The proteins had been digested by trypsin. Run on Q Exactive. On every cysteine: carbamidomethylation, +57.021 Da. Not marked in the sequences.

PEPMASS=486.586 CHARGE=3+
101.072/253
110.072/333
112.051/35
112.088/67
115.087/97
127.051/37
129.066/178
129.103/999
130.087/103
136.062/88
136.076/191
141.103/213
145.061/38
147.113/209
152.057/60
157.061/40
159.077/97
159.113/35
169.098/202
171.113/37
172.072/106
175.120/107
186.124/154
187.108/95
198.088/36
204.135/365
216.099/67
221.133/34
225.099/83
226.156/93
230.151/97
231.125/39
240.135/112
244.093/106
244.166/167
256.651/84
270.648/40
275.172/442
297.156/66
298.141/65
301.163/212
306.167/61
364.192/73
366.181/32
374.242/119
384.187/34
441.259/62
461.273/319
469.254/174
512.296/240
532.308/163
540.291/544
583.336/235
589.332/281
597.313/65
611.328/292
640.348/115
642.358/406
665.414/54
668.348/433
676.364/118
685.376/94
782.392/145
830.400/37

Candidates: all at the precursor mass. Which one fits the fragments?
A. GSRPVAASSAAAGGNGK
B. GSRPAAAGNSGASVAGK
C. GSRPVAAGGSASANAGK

B fits best. The counts of b and y ions that match are 4 for A, 17 for B and 5 for C.

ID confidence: 99%
Peaks accounted for: 101.072 (internal AG-CO), 112.088 (imm. R-NH3), 127.051 (b(2)-H2O), 129.066 (internal AG), 129.103 (y(1)-H2O), 130.087 (y(1)-NH3), 141.103 (internal PA-CO), 145.061 (b(2)), 147.113 (y(1)), 159.077 (internal AS), 169.098 (internal PA), 171.113 (internal VA), 172.072 (internal GN), 186.124 (y(2)-H2O), 187.108 (y(2)-NH3), 198.088 (internal SGA-H2O), 204.135 (y(2)), 216.099 (internal SGA), 240.135 (internal PAA), 270.648 (b(6)(2+)), 275.172 (y(3)), 301.163 (b(3)), 306.167 (b(7)(2+)), 374.242 (y(4)), 441.259 (a(5)), 461.273 (y(5)), 469.254 (b(5)), 512.296 (a(6)), 532.308 (y(6)), 540.291 (b(6)), 583.336 (a(7)), 589.332 (y(7)), 611.328 (b(7)), 668.348 (b(8)), 676.364 (y(8)), 782.392 (b(9)), 830.400 (y(10)-NH3)